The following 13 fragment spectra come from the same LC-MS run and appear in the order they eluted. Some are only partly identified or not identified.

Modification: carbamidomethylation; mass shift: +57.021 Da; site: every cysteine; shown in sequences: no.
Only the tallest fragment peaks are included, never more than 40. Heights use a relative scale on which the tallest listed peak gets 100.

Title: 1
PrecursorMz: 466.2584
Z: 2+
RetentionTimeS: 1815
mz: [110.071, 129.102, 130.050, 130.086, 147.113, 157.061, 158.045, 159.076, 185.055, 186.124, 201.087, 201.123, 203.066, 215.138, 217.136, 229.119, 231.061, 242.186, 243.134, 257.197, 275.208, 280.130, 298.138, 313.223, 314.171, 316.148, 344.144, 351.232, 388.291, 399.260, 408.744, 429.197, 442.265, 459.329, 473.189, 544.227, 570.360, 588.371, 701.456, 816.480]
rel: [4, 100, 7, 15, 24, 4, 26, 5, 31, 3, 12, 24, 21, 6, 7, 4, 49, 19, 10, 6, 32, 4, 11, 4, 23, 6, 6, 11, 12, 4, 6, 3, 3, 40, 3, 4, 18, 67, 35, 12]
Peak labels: -
Peptide matches: no peptide assigned

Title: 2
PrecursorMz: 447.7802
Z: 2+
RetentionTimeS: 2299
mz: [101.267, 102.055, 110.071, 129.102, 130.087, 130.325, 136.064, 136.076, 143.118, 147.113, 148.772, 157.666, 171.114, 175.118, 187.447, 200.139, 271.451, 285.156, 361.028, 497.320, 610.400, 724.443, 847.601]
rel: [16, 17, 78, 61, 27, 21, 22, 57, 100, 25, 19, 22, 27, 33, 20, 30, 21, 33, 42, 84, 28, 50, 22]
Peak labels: 143.118 -> a(2) | 497.320 -> y(4) | 129.102 -> y(1)-H2O | 724.443 -> y(6) | 285.156 -> b(3) | 610.400 -> y(5) | 171.114 -> b(2) | 130.087 -> y(1)-NH3 | 147.113 -> y(1)
Peptide matches: {"GLNLPRPK": "85%", "none of these": "15%"}
PTMs: none
Elemental formula: C40H71N13O10
Matched intensity: 51%
Taxon: Cupriavidus metallidurans

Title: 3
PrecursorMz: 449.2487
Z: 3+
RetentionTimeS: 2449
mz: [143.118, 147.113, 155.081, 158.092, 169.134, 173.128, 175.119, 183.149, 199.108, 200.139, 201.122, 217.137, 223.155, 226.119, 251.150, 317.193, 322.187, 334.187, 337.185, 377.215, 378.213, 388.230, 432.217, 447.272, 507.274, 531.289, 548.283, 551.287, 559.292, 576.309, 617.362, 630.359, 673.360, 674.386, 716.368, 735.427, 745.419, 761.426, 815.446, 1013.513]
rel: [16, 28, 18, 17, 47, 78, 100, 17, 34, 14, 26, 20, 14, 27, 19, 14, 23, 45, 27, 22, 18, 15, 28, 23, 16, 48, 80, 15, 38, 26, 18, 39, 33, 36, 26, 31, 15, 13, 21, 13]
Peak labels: 175.119 -> y(1) | 548.283 -> b(4) | 531.289 -> y(4) | 630.359 -> y(5) | 432.217 -> y(3) | 716.368 -> b(6) | 815.446 -> b(7) | 158.092 -> y(1)-NH3
Peptide matches: {"RIYDPAVVQER": "65%", "none of these": "35%"}

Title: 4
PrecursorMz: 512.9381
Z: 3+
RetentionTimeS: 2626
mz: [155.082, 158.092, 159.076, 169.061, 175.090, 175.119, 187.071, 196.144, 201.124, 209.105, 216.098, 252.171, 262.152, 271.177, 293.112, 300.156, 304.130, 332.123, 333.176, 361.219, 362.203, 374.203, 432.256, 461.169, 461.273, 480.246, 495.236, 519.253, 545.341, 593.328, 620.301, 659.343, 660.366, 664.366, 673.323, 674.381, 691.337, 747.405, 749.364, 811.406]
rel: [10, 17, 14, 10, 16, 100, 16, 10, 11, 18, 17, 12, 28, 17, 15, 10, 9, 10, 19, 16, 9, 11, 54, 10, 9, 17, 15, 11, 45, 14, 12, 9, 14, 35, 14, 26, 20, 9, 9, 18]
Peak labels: -
Peptide matches: unknown
Part of the spectrum fits: SGAM[+15.9949]ALFGEK, 2+, precursor 513.75. Ions: 216.098 -> b(3) | 333.176 -> y(3) | 480.246 -> y(4) | 593.328 -> y(5) | 664.366 -> y(6) | 811.406 -> y(7)

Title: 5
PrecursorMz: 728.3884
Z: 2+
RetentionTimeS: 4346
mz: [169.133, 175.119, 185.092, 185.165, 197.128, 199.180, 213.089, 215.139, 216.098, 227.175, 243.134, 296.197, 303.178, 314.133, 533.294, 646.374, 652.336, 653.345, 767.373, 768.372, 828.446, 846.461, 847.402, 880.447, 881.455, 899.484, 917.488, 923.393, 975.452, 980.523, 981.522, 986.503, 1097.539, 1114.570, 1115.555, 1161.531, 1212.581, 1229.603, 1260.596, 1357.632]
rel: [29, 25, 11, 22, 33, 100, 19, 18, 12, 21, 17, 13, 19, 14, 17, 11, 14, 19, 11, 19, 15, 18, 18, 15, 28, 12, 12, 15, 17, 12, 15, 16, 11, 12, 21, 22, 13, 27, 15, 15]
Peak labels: -
Peptide matches: no confident match

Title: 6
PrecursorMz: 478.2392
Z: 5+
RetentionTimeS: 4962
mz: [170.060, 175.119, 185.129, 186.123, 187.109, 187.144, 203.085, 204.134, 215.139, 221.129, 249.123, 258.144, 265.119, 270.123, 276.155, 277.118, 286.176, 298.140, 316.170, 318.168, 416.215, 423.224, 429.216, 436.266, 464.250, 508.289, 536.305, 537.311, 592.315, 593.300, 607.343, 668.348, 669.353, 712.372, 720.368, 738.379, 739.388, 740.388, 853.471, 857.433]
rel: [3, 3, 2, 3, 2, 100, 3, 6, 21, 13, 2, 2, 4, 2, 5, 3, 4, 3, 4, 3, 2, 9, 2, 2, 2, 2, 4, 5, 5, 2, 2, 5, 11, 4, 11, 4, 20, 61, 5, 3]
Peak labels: -
Peptide matches: no confident match

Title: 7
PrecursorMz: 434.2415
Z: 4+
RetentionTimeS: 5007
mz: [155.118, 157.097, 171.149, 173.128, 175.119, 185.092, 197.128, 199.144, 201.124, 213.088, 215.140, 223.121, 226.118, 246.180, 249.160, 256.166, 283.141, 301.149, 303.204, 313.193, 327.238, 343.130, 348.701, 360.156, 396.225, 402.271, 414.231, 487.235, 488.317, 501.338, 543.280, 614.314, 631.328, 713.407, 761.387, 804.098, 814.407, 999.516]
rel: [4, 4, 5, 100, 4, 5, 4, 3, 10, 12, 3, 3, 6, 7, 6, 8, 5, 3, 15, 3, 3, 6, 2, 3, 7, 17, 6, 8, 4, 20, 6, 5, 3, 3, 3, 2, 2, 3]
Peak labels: -
Peptide matches: no reliable match

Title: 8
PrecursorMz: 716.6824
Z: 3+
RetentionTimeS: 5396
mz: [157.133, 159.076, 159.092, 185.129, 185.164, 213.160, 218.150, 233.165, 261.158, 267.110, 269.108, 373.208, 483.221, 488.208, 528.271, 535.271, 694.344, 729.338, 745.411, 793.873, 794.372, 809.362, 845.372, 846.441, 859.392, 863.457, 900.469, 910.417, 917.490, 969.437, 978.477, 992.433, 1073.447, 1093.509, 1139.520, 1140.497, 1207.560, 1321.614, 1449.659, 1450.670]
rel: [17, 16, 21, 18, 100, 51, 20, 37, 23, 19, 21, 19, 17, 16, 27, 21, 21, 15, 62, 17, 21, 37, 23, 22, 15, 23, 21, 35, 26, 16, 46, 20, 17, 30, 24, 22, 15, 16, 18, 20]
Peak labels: -
Peptide matches: unidentified

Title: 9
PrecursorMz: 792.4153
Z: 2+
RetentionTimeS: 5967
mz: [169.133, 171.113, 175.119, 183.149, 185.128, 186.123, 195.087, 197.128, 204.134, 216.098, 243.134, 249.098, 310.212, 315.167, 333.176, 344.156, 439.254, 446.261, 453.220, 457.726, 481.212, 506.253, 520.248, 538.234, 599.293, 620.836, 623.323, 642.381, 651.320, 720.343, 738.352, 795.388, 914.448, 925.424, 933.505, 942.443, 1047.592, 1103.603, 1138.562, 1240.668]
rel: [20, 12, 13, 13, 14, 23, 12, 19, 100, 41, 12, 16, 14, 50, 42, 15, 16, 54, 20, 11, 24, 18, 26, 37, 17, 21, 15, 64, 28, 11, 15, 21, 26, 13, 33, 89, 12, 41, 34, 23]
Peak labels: -
Peptide matches: none found

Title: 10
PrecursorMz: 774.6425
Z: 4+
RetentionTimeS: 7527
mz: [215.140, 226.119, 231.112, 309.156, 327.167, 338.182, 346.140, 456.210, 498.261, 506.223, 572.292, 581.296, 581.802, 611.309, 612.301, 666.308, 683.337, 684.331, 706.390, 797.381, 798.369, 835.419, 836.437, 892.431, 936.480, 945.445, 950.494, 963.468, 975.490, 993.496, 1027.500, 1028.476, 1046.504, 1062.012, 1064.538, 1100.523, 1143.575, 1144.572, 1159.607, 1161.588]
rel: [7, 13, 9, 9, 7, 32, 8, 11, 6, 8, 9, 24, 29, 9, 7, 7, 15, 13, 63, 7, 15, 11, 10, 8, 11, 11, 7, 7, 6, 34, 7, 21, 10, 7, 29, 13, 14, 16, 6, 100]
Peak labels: -
Peptide matches: unknown
Part of the spectrum fits: NPNTLAADFTIPAGTEPFVSTR, 3+, precursor 773.73. Ions: 706.390 -> y(6) | 797.381 -> b(8) | 936.480 -> y(8) | 993.496 -> y(9) | 1064.538 -> y(10) | 1161.588 -> y(11)

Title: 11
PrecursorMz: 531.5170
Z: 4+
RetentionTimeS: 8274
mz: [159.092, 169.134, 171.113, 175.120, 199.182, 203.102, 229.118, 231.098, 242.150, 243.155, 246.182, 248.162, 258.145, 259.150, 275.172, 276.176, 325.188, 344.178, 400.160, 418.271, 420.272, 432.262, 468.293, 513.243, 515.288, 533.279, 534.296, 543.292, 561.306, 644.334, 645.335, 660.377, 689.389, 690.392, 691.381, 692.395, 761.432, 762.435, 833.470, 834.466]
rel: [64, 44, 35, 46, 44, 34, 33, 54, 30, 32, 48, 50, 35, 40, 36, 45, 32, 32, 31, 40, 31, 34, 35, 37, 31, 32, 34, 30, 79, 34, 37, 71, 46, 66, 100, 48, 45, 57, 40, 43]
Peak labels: 561.306 -> y(4) | 660.377 -> y(5) | 159.092 -> imm W | 246.182 -> y(2) | 171.113 -> b(2) | 258.145 -> b(3) | 432.262 -> y(3) | 543.292 -> y(4)-H2O
Peptide matches: {"LGSSTTFGHEVEAFVEWVK": "90%"}
PTMs: none
Elemental formula: C98H143N23O30
Matched intensity: 23%
Taxon: Cupriavidus metallidurans

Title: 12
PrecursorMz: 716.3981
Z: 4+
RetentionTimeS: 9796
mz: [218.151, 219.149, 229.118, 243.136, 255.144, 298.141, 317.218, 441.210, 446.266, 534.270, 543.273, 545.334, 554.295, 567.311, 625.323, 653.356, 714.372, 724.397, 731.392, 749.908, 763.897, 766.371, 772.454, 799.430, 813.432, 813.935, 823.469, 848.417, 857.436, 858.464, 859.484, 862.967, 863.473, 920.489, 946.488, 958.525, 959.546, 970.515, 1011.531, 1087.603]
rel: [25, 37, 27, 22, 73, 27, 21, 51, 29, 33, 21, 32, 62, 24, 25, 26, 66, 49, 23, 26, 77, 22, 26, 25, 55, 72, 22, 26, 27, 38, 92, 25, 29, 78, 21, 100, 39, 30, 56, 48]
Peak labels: -
Peptide matches: unknown

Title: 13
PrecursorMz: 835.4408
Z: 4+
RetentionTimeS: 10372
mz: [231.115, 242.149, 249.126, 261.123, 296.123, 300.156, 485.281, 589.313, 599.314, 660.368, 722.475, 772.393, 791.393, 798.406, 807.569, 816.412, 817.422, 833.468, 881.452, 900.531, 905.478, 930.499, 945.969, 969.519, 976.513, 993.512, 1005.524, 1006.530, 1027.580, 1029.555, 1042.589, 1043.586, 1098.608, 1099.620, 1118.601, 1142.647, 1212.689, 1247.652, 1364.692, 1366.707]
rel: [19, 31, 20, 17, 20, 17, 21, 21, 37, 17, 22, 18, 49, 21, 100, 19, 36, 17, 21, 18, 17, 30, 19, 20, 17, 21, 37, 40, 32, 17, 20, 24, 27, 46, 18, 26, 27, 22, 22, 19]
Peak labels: 791.393 -> y(7) | 1006.530 -> y(9) 13C | 1005.524 -> y(9) | 242.149 -> b(2) | 1247.652 -> y(11) | 589.313 -> y(5) | 945.969 -> b(17)-NH3 2+ | 1366.707 -> b(25)-H2O 2+ | 1118.601 -> y(10)
Peptide matches: {"QIFLVDTHVNVDPTAEQLAEITIMAAEELK": "60%", "none of these": "40%"}

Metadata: The sample was taken from Cupriavidus metallidurans CH34. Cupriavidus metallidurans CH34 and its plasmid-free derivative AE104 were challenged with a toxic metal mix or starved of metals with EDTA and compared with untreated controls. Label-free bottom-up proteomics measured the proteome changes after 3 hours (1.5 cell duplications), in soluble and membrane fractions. Experimental condition: medium: Tris-buffered mineral salt medium with sodium gluconate. Enzyme: trypsin. Recorded with HCD fragmentation (instrument: Orbitrap Exploris 480).